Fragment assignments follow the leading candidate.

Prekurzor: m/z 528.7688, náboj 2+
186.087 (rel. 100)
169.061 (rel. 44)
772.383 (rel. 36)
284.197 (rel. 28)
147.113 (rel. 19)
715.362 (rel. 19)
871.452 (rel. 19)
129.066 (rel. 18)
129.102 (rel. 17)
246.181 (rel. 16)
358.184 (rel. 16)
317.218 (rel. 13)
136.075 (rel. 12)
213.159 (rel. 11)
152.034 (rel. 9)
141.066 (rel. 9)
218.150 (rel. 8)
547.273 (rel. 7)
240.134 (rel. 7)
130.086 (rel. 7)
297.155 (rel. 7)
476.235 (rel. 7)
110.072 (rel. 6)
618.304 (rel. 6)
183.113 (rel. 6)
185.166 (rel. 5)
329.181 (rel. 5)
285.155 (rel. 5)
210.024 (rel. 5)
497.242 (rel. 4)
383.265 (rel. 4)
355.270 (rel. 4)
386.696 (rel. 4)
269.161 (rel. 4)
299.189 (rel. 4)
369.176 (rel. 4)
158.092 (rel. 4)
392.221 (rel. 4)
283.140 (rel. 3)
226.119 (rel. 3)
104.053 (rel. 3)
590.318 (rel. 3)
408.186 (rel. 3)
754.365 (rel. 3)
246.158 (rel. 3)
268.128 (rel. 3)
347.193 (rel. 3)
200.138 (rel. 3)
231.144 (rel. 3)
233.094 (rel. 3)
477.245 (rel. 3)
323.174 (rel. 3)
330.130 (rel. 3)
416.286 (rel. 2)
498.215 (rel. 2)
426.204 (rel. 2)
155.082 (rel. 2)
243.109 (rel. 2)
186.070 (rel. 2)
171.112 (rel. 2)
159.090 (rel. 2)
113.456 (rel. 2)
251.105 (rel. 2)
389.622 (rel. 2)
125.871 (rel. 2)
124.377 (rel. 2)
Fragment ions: 186.09 is b2, 169.06 is b2-17, 772.38 is y8, 147.11 is y1, 715.36 is y7, 871.45 is y9, 129.10 is y1-18, 358.18 is y7(2+), 218.15 is y2, 547.27 is y5, 240.13 is int PAA, 130.09 is y1-17, 297.16 is int GPAA, 476.24 is y4, 618.30 is y6, 329.18 is y3-18, 285.16 is b3, 386.70 is y8(2+), 369.18 is int PAAE, 158.09 is a2, 226.12 is int GPA, 754.37 is y8-18, 268.13 is b3-17, 347.19 is y3, 200.14 is y2-18, 330.13 is int AEQ[Deamidated], 498.22 is int PAAEQ[Deamidated], 155.08 is int GP
Potential peptides:
* GQVGPAAEQ[Deamidated]AK, probability 99%
Modified residues: deamidation on Q9 | Theoretical neutral mass: 1055.5247 Da | Matched intensity: 63% | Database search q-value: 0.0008 | Organism: Salmo salar | Order not fixed by the main ion series: G1-Q2

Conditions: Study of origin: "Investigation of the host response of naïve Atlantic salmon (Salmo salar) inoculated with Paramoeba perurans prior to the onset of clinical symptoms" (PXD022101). Source organism: Salmo salar. Recorded for this sample: material: blood serum. The digesting enzyme was trypsin. The fragmentation method was HCD, and the measurements were made on Q Exactive.